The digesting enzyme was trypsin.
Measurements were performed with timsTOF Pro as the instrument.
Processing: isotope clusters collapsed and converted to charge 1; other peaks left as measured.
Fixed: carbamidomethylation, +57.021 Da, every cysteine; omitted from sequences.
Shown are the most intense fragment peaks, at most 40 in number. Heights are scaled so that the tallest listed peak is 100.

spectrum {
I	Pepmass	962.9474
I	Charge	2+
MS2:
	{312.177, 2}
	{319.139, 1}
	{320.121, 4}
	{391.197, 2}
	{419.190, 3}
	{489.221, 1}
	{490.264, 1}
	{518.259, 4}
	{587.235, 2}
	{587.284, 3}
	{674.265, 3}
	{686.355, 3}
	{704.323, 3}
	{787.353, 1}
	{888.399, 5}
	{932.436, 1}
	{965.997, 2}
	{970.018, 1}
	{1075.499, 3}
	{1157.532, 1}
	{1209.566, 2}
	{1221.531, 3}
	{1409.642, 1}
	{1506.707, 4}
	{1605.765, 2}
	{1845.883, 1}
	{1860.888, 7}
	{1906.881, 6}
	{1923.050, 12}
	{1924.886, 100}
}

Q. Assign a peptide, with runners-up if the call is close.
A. GFDVVSVM[+15.9949]SVTLSCDHR
How sure: secure, 99%

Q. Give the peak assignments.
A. 312.18 y2, 320.12 b3, 391.20 a4, 419.19 b4, 490.26 a5, 518.26 b5, 587.24 y4, 587.28 b6-H2O, 674.27 y5, 686.36 b7-H2O, 704.32 y12++, 787.35 y6, 888.40 y7, 1157.53 y10-CH4SO, 1221.53 y10, 1506.71 y13, 1605.77 y14, 1924.89 precursor